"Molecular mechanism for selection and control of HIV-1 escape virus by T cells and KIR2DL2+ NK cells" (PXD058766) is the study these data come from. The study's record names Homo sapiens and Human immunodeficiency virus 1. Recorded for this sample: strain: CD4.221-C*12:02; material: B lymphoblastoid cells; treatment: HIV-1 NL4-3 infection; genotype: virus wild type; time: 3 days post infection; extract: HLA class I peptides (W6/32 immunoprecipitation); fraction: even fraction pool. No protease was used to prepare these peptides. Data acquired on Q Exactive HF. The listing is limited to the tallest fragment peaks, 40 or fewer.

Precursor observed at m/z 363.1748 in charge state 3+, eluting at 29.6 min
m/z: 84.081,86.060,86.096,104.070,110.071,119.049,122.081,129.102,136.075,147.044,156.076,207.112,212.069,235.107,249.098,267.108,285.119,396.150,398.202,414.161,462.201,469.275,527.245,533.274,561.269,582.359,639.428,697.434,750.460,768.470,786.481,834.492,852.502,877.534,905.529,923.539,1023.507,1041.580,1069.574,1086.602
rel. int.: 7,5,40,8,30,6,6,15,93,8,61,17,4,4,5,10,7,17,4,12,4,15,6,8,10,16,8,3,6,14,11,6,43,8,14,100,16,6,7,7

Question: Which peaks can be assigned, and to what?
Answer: y1 = 156.076; y2 = 285.119; y3 = 414.161; y4 = 527.245; b4 = 462.201; b5 = 561.269; y2-H2O = 267.108; y3-H2O = 396.150; b4-CH4SO = 398.202; a5 = 533.274; immonium K-NH3 = 84.081; immonium L/I = 86.096; immonium H = 110.071

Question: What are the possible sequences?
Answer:
1. M(+15.99)AKDVIEEH: almost certain, 99%